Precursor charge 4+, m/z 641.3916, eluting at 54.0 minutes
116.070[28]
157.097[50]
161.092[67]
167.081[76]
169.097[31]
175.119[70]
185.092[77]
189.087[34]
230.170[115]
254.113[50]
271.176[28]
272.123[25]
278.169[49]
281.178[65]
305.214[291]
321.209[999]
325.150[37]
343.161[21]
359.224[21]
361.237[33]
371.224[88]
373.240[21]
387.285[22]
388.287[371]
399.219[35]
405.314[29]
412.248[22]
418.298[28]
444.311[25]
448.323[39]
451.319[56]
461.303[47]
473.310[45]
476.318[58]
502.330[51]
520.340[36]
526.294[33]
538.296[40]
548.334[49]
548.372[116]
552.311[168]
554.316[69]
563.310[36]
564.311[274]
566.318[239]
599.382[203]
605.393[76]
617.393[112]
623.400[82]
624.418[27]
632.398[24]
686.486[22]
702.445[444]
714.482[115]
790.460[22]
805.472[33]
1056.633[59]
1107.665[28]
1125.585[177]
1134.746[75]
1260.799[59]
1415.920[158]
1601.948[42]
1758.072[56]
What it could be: {"TSPSK(+304.21)PSSAPALK(+304.21)PGPK(+304.21)": "99%"}
PTMs: a TMTpro tag on K5, a TMTpro tag on K13 and a TMTpro tag on K17
Chemical formula: C97[13C]21H199N23[15N]6O32
Matched intensity: 33%
Cleavages seen: 9 of 16
Order not shown by the fragments: T1-S2, P3-K5, P6-A9, P10-A11
Fragment matches: 451.319 -> y1, 548.372 -> y2, 605.393 -> y3, 702.445 -> y4, 1134.746 -> y5, 624.418 -> y6(2+), 1415.920 -> y8, 1758.072 -> y12, 189.087 -> b2, 805.472 -> b5, 161.092 -> a2, 254.113 -> SPS-H2O internal, 272.123 -> SPS internal, 343.161 -> PSSA internal, 599.382 -> PSK(+304.21)-H2O internal, 617.393 -> PSK(+304.21) internal, 714.482 -> PALK(+304.21) internal, 305.214 -> intact tag

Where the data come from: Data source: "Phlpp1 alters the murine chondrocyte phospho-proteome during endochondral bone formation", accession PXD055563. The specimen is from Mus musculus. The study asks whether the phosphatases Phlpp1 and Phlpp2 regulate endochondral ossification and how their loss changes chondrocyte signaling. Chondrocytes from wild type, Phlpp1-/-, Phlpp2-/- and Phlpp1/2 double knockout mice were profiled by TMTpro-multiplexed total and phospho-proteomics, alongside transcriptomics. Recorded for this sample: material: chondrocytes; extract: total protein (unenriched); fraction: 03. The sample was digested using trypsin. Instrument: Orbitrap Fusion Lumos.